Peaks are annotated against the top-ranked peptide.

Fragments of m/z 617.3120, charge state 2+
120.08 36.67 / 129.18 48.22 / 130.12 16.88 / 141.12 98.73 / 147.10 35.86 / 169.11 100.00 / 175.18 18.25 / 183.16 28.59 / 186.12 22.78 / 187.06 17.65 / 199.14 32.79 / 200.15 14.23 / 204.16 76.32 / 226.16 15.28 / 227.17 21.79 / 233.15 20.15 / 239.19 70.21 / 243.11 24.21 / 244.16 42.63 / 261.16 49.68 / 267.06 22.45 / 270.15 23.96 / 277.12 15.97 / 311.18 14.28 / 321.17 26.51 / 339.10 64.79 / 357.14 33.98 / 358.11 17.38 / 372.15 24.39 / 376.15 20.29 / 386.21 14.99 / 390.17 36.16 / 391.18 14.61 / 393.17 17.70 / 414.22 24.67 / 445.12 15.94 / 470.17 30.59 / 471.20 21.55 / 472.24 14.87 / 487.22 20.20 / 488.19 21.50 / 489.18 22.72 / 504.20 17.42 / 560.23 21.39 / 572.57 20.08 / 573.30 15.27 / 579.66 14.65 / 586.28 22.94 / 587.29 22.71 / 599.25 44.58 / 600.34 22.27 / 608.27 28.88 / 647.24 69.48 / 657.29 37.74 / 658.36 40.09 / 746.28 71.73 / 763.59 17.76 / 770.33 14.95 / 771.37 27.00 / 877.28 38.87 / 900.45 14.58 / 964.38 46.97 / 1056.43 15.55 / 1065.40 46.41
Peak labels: 147.10 (y1 +K), 204.16 (y2 +G), 261.16 (y3 +G), 390.17 (y4 +E), 489.18 (y5 +V), 560.23 (y6 +A), 647.24 (y7 +S), 746.28 (y8 +V), 877.28 (y9 +M), 964.38 (y10 +S), 1065.40 (y11 +T), 169.11 (b2 +(+26.02)-AA), 270.15 (b3 +T), 357.14 (b4 +S), 488.19 (b5 +M), 129.18 (y1-H2O), 186.12 (y2-H2O), 243.11 (y3-H2O), 372.15 (y4-H2O), 339.10 (b4-H2O), 470.17 (b5-H2O), 141.12 (a2), 608.27 (parent-H2O 2+)
Putative peptide: (+26.02)-AATSMVSAVEGGK, probability 0.90
Modified residues: an acetaldehyde adduct on the N-terminus | Theoretical neutral mass: 1232.6071 Da | Precursor mass error: +1.9 ppm | Intensity explained: 52% | Protein match: Uncharacterized protein (SPN3US_0054, G5DEE7) | Observed mass: 1232.609 Da

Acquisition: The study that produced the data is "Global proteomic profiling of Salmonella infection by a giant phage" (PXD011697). This one is from Salmonella phage SPN3US. The digestion used trypsin. Instrument: Orbitrap Fusion Lumos. Fragment masses are of low resolution, good to about 0.5 m/z.